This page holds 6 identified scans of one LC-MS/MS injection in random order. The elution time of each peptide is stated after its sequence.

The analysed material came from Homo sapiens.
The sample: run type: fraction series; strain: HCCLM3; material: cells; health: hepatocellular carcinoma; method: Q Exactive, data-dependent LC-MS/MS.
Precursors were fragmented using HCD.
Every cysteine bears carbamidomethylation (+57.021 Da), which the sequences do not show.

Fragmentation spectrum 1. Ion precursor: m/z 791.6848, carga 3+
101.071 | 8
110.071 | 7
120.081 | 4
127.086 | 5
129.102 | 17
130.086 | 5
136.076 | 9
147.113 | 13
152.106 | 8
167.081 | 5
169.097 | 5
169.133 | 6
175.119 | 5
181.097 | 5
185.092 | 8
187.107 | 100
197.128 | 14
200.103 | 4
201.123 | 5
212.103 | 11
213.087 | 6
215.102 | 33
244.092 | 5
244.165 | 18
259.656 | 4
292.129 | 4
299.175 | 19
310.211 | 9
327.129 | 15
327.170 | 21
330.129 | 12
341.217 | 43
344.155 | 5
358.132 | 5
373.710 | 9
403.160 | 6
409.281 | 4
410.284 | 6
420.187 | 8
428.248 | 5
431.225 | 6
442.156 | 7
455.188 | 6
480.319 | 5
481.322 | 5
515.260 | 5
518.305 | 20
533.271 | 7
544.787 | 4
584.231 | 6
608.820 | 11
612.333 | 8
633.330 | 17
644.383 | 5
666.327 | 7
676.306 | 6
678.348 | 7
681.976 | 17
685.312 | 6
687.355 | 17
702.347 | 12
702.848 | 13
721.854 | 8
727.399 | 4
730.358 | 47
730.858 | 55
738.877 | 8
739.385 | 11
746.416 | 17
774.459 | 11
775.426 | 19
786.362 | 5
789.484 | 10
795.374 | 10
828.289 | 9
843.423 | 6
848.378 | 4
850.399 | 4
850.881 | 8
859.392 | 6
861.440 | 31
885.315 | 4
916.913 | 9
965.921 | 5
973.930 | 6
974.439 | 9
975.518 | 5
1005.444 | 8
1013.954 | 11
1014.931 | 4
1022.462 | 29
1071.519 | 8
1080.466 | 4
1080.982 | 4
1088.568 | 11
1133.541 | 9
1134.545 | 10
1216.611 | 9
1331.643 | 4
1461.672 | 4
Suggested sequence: DVDPNDQEEDGANIDLDSQRK
Match confidence: high
Fragment annotation:
mz,ion
101.071,immonium Q
129.102,y1-H2O
130.086,y1-NH3
147.113,y1
185.092,internal-DP-CO
187.107,a2
212.103,internal-PN
213.087,internal-DP
215.102,b2
244.092,internal-DQ
259.656,y4++
327.129,internal-DPN
330.129,b3
358.132,internal-NDQ
373.710,y6++
431.225,y7++
442.156,internal-DPND
455.188,internal-PNDQ
518.305,y4
544.787,y9++
584.231,internal-PNDQE
608.820,y11++
633.330,y5
666.327,y12++
681.976,y18+++
721.854,y13-H2O++
730.858,y13++
746.416,y6
786.362,y14-H2O++
795.374,y14++
843.423,y7-H2O
850.399,y15-H2O++
850.881,y15-NH3++
859.392,y15++
861.440,y7
916.913,y16++
973.930,y17++
974.439,y17++ iso1
1013.954,y18-NH3++
1022.462,y18++
1088.568,y9
1216.611,y11
1331.643,y12
RT: 25.5 min

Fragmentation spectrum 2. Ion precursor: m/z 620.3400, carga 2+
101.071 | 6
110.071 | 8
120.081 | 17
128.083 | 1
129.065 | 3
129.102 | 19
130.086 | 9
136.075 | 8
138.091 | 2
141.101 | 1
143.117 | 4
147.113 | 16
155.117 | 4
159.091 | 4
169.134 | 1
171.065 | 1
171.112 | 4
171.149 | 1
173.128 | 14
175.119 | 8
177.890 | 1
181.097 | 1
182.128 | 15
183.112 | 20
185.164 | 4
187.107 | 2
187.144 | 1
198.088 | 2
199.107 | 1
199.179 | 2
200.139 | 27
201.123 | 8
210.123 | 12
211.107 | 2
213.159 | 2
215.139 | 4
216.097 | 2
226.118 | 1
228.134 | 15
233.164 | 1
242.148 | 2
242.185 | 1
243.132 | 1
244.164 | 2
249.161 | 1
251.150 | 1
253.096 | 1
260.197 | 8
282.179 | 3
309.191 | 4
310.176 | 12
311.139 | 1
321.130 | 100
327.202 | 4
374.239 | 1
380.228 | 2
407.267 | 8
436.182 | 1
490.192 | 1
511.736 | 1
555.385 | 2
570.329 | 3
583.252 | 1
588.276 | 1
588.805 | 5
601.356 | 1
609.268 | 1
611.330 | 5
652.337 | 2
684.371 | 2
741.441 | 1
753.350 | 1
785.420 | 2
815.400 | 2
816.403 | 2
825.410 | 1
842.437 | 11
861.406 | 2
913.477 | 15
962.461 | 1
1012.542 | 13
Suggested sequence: QVVAGTNYFIK
Match confidence: high
Fragment annotation:
mz,ion
101.071,a1
120.081,immonium F
129.065,internal-AG
129.102,y1-H2O
130.086,y1-NH3
136.075,immonium Y
143.117,internal-VA-CO
147.113,y1
171.112,internal-VA
198.088,internal-TN-H2O
200.139,a2
210.123,b2-H2O
211.107,b2-NH3
216.097,internal-TN
228.134,b2
242.185,y2-H2O
260.197,y2
309.191,b3-H2O
310.176,b3-NH3
311.139,internal-YF
327.202,b3
380.228,b4-H2O
407.267,y3
436.182,internal-GTNY
570.329,y4
611.330,precursor-H2O++
652.337,b7-H2O
684.371,y5
785.420,y6
815.400,b8-H2O
825.410,y7-NH3
842.437,y7
913.477,y8
962.461,b9-H2O
1012.542,y9
RT: 34.2 min

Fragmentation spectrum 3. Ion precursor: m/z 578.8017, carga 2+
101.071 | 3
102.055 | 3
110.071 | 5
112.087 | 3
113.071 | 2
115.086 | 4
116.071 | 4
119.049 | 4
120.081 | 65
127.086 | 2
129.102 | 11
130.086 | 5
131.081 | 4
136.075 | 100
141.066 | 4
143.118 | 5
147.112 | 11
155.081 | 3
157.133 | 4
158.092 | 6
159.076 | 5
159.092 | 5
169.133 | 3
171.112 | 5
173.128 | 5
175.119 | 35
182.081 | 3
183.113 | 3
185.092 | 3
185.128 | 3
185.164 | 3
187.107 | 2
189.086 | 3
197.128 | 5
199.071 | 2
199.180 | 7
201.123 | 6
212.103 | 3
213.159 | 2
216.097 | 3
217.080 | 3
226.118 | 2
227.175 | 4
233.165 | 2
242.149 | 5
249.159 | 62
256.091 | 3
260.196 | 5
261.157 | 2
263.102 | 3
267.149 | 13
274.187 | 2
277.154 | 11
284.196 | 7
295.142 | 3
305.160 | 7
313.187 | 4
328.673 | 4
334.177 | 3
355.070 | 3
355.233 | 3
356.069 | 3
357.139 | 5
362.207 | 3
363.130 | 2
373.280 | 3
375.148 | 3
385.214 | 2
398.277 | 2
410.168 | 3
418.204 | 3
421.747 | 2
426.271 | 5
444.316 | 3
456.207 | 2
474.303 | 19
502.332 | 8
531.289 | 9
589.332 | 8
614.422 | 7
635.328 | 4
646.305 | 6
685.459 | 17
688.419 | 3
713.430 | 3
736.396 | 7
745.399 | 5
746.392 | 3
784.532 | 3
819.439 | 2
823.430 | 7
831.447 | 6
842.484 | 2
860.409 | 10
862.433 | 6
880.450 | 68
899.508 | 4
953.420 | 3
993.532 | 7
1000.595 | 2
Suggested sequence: YLGSFDSIVR
Match confidence: high
Fragment annotation:
mz,ion
112.087,immonium R-NH3
120.081,immonium F
136.075,immonium Y
143.118,internal-LG-CO
158.092,y1-NH3
171.112,internal-LG
173.128,internal-SI-CO
175.119,y1
183.113,internal-SI-H2O
185.164,internal-IV-CO
201.123,internal-SI
213.159,internal-IV
249.159,a2
263.102,internal-FD
274.187,y2
277.154,b2
334.177,b3
474.303,y4
589.332,y5
736.396,y6
823.430,y7
862.433,y8-H2O
880.450,y8
993.532,y9
RT: 38.5 min

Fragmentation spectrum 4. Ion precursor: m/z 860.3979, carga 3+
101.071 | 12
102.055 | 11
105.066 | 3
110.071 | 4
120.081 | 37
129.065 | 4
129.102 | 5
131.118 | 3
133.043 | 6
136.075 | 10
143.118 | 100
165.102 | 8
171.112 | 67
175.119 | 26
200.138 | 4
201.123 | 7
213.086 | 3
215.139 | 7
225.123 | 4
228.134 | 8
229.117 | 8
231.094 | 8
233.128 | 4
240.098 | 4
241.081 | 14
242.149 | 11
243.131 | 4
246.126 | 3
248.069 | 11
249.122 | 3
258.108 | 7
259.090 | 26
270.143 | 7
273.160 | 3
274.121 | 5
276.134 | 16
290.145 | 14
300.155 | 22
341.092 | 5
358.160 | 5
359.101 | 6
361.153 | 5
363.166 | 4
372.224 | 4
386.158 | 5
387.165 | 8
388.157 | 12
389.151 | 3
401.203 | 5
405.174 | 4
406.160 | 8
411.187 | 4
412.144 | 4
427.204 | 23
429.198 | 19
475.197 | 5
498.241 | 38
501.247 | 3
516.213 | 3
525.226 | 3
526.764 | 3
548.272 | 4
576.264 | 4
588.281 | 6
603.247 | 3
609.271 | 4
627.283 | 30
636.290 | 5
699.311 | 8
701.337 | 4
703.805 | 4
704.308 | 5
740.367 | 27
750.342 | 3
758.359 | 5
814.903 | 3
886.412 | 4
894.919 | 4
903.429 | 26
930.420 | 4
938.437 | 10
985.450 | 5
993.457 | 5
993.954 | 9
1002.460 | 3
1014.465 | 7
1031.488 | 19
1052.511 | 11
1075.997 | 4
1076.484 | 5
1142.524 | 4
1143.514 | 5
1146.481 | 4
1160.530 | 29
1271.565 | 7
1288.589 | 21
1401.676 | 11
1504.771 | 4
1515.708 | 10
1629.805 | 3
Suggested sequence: AVEEFQSCLNLQEQYLEAHDR
Match confidence: high
Fragment annotation:
mz,ion
101.071,immonium Q
102.055,immonium E
110.071,immonium H
120.081,immonium F
133.043,immonium C(cam)
136.075,immonium Y
143.118,a2
171.112,b2
175.119,y1
200.138,internal-LN-CO
201.123,internal-VE-CO
228.134,internal-LN
229.117,internal-VE
240.098,internal-QE-H2O
241.081,internal-EE-H2O
242.149,internal-LQ
246.126,internal-CL-CO
248.069,internal-SC
258.108,internal-QE
259.090,internal-EE
274.121,internal-CL
276.134,internal-FQ
290.145,y2
300.155,b3
358.160,internal-VEE
361.153,internal-SCL
363.166,internal-FQS
387.165,internal-EFQ-H2O
401.203,a4
405.174,internal-EFQ
406.160,internal-EEF
411.187,b4-H2O
427.204,y3
429.198,b4
475.197,internal-SCLN
498.241,y4
501.247,internal-CLNL
548.272,a5
576.264,b5
609.271,y5-H2O
627.283,y5
636.290,y10-NH3++
701.337,y11++
740.367,y6
758.359,y12++
814.903,y13++
886.412,y7-NH3
894.919,y14++
903.429,y7
938.437,y15++
993.457,y16-H2O++
993.954,y16-NH3++
1002.460,y16++
1014.465,y8-NH3
1031.488,y8
1075.997,y17++
1142.524,y9-H2O
1143.514,y9-NH3
1160.530,y9
1271.565,y10-NH3
1288.589,y10
1401.676,y11
1515.708,y12
RT: 40.6 min

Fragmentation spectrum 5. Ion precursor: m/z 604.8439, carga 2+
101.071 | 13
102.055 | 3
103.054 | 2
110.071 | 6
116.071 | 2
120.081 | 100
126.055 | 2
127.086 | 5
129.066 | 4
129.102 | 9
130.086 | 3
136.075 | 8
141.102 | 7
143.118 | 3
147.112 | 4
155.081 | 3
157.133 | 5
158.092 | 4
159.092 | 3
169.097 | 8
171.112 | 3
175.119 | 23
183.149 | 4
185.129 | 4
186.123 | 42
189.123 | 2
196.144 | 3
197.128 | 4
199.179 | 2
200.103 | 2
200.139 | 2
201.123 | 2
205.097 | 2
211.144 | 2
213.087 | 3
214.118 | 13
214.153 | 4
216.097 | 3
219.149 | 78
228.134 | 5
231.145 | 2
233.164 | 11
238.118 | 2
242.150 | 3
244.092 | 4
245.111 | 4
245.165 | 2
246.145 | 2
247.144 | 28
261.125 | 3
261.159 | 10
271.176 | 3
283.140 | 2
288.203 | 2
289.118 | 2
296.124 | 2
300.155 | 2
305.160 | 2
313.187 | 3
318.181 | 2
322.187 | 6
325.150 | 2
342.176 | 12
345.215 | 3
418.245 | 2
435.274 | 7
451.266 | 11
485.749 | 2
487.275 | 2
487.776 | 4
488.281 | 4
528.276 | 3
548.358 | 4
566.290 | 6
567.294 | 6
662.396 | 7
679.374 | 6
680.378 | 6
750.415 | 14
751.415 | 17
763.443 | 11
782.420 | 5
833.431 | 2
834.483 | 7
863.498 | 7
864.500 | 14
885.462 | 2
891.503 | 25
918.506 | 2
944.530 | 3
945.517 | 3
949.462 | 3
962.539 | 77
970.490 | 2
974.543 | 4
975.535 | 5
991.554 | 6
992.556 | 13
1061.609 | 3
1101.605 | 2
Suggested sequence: FVAGATNILFR
Match confidence: high
Fragment annotation:
mz,ion
101.071,internal-AG-CO
120.081,immonium F
129.066,internal-AG
143.118,internal-VA-CO
158.092,y1-NH3
171.112,internal-VA
175.119,y1
200.103,internal-AGA
200.139,internal-NI-CO
216.097,internal-TN
219.149,a2
228.134,internal-NI
233.164,internal-LF-CO
247.144,b2
261.159,internal-LF
305.160,y2-NH3
318.181,b3
322.187,y2
418.245,y3-NH3
435.274,y3
548.358,y4
662.396,y5
763.443,y6
834.483,y7
891.503,y8
944.530,y9-H2O
945.517,y9-NH3
962.539,y9
1061.609,y10
RT: 41.3 min

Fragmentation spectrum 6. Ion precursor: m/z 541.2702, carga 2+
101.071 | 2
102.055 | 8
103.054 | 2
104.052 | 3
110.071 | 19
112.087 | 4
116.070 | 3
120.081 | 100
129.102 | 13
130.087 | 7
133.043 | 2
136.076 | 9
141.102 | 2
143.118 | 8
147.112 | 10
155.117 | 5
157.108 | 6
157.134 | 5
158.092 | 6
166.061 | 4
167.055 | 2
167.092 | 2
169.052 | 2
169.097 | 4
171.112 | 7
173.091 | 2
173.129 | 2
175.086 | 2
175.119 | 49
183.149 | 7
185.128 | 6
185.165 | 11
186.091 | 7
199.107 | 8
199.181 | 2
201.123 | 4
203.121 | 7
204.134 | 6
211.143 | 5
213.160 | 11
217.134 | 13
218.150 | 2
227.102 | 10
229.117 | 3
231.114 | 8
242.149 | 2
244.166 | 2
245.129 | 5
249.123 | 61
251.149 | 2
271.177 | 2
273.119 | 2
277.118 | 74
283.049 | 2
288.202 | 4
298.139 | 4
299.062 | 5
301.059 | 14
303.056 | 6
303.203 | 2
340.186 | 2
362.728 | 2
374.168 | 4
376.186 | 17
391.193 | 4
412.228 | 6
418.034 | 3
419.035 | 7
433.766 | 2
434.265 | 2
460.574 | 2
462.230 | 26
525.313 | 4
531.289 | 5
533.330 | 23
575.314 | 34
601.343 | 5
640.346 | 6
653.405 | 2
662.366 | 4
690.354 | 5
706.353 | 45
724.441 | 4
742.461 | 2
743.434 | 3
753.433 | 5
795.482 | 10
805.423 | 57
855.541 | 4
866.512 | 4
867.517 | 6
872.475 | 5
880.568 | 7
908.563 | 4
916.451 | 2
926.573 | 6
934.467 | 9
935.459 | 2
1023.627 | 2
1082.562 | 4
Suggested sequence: FEVMLATDR
Match confidence: high
Fragment annotation:
mz,ion
102.055,immonium E
104.052,immonium M
112.087,immonium R-NH3
120.081,immonium F
157.108,y1-H2O
157.134,internal-LA-CO
158.092,y1-NH3
173.091,internal-AT
175.119,y1
185.128,internal-LA
201.123,internal-EV-CO
203.121,internal-VM-CO
229.117,internal-EV
231.114,internal-VM
249.123,a2
273.119,y2-NH3
277.118,b2
374.168,y3-NH3
376.186,b3
391.193,y3
462.230,y4
575.314,y5
706.353,y6
805.423,y7
916.451,y8-H2O
934.467,y8
RT: 34.6 min